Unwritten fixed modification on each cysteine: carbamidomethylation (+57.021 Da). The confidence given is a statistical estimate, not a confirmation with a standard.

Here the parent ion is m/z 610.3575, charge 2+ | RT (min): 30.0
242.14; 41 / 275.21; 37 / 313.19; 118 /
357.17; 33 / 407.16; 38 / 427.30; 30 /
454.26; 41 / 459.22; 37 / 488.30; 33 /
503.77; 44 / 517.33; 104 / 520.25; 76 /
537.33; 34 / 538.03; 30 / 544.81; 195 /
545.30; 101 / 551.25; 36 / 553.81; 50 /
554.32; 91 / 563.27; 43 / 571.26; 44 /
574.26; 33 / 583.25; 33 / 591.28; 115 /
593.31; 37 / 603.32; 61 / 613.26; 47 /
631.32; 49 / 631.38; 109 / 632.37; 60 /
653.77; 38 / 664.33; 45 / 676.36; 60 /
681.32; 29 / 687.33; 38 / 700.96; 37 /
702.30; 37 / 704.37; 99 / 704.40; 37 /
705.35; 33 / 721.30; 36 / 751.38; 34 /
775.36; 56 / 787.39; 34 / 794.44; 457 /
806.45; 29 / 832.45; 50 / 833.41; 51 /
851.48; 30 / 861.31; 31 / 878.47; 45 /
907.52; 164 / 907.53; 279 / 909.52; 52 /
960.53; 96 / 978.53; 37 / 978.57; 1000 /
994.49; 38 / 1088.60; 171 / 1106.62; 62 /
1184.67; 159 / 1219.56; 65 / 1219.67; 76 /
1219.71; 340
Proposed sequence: LQALYNELKK (very high)
Modifications: none
Elemental formula: C56H94N14O16
Precursor error: +2.6 ppm
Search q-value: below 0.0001
Residues the ladder does not order: E7-L8
Fragment ions:
275.21,y2+
313.19,b3+
357.17,internal-NEL
407.16,internal-YNE
454.26,y7++
517.33,y4+
544.81,y9-H2O++
545.30,y9-NH3++
553.81,y9++
631.38,y5+
794.44,y6+
907.53,y7+
960.53,y8-H2O+
978.57,y8+
1088.60,y9-H2O+
1106.62,y9+
1219.71,p+

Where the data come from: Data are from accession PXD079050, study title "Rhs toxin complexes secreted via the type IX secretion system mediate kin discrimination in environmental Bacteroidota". The material is from Chryseobacterium nematophagum. Experimental condition: material: culture supernatant (secreted proteins); genotype: wild type; time: overnight culture; extract: TCA precipitation. Digested with trypsin. Instrument | timsTOF HT.